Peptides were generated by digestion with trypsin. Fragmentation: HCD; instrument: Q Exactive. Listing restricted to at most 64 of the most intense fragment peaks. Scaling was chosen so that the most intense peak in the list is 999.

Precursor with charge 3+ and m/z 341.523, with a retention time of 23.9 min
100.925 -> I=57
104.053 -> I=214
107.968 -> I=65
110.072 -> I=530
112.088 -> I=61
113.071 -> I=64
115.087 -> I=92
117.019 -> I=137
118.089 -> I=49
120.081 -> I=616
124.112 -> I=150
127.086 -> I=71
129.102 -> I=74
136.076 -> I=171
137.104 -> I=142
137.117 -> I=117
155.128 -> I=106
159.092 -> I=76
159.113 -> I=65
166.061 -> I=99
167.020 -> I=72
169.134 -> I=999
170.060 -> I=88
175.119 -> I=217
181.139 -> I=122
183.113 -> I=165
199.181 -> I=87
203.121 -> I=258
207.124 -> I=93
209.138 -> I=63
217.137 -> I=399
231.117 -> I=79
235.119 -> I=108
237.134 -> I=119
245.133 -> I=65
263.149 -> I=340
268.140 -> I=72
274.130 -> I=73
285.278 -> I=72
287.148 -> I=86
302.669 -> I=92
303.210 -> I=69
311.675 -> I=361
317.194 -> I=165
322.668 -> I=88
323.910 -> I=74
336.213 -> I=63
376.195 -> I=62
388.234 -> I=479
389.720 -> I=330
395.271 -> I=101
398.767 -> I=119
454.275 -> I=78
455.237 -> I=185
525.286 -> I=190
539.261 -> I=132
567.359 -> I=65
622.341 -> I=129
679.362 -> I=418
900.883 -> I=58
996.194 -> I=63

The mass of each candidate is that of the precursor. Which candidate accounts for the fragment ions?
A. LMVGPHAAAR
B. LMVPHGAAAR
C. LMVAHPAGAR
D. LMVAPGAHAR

A: LMVGPHAAAR.

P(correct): 99%
Annotated peaks:
  175.119 y(1)
  317.194 y(3)
  388.234 y(4)
  525.286 y(5)
  263.149 y(5)^2
  622.341 y(6)
  311.675 y(6)^2
  679.362 y(7)
  389.720 y(8)^2
  455.237 y(9)^2
  245.133 b(2)
  217.137 a(2)
  203.121 int(MV-CO)
  207.124 int(PH-CO)
  231.117 int(MV)
  235.119 int(PH)
  104.053 imm(M)
  110.072 imm(H)
  112.088 imm(R-NH3)